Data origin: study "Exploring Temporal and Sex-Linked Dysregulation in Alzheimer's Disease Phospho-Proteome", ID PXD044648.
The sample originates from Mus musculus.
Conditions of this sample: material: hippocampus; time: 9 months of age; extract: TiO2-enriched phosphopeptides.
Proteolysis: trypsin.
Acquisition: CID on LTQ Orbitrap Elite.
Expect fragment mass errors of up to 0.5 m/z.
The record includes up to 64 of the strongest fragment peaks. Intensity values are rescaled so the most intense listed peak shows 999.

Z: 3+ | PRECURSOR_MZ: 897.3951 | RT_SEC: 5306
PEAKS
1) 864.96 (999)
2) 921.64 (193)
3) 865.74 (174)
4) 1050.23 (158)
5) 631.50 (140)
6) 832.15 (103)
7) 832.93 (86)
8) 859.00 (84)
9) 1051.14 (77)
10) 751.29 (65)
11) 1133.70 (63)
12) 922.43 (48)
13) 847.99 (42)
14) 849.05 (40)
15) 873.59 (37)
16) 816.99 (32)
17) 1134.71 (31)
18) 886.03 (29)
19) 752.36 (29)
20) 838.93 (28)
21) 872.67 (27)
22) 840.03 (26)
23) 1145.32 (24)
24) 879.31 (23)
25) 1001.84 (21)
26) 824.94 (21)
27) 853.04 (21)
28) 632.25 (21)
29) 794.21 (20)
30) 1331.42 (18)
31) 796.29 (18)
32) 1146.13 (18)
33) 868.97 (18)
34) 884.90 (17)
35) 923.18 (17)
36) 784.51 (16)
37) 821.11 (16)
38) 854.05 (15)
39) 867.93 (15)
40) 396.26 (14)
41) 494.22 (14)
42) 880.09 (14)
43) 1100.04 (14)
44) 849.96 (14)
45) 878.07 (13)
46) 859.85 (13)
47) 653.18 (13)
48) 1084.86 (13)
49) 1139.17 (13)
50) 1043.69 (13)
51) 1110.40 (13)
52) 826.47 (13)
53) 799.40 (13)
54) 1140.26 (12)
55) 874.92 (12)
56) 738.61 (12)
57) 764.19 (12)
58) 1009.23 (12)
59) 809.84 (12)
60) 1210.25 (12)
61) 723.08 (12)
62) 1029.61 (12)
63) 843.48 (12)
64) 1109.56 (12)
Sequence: S[Phospho]GSLS[Phospho]PC[Carbamidomethyl]PPGDTLPWNLPLHEQK 0.55 or SGS[Phospho]LS[Phospho]PC[Carbamidomethyl]PPGDTLPWNLPLHEQK 0.40
These differ only in where the modification sits.
Organism: Mus musculus; Precursor neutral mass: 2689.163 Da
Interpreted peaks for the leading candidate: 631.50 [y(10)^2]; 832.15 [b(7)-NH3]; 864.96 [precursor-H3PO4^3]; 921.64 [y(16)^2 or b(17)-H3PO4^2]; 1050.23 [y(18)^2]; 1133.70 [y(19)^2]; 1331.42 [b(13)-H3PO4]